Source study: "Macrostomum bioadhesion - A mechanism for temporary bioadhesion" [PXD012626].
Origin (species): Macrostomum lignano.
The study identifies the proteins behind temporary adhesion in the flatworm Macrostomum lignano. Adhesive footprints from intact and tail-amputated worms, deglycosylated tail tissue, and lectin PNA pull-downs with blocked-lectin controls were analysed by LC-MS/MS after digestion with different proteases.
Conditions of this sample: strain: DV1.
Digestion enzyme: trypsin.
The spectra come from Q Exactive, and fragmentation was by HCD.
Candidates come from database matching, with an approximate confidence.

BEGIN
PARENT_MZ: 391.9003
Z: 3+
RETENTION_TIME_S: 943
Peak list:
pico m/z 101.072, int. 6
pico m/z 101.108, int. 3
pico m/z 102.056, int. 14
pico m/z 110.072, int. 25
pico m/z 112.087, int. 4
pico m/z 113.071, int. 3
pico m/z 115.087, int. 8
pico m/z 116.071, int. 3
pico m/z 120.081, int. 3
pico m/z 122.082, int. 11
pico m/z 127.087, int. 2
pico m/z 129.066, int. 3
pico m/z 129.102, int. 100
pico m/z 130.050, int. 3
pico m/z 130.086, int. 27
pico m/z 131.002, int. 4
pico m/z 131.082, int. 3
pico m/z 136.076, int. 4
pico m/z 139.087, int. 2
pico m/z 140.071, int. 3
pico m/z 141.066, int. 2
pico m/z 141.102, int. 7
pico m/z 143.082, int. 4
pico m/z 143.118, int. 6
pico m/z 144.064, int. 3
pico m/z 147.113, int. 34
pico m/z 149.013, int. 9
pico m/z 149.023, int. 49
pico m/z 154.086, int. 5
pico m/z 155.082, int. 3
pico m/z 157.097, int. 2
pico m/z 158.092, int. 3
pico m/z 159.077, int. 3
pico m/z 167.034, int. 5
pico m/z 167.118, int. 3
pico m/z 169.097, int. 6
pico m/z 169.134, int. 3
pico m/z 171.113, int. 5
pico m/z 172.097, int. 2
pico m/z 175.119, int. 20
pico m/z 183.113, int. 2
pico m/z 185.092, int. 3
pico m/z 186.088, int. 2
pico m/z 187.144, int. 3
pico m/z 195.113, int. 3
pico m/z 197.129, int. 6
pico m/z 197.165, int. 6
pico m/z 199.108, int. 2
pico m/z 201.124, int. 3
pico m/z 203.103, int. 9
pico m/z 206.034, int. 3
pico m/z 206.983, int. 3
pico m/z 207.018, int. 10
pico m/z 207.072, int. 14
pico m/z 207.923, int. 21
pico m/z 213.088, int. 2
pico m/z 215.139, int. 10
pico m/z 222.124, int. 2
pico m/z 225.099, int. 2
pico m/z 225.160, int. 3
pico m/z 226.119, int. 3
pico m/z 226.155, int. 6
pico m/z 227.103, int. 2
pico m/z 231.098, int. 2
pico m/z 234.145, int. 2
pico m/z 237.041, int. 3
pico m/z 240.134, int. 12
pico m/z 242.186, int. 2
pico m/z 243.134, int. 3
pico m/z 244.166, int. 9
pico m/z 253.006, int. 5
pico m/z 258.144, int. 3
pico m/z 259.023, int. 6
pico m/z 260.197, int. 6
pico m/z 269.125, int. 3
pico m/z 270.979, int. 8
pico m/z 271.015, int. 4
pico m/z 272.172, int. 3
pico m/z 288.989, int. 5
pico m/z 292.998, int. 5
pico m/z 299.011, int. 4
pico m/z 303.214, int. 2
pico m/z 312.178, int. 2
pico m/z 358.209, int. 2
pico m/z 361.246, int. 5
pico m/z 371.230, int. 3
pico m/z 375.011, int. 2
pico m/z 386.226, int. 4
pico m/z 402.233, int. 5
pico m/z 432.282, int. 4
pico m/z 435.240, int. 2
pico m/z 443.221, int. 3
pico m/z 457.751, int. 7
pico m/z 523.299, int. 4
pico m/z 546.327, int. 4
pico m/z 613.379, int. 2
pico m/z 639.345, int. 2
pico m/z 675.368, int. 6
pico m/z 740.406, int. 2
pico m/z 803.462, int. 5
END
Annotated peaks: 101.108 (a1+), 102.056 (Imm-E), 129.102 (y1-H2O+), 130.086 (y1-NH3+), 147.113 (y1+), 225.160 (b2-NH3+), 242.186 (b2+), 260.197 (y2+), 361.246 (y3+), 371.230 (b3+), 386.226 (prec-NH3+++), 402.233 (y7++), 432.282 (y4+), 457.751 (b8++), 523.299 (y9++), 546.327 (y5+), 675.368 (y6+), 803.462 (y7+)
Leading candidate: KLEKENATLK
Certainty: almost certain, 99%
Chemical formula: C51H92N14O17
Error: +2.2 ppm
Intensity explained: 35%
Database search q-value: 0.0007
Residues the ladder does not order: none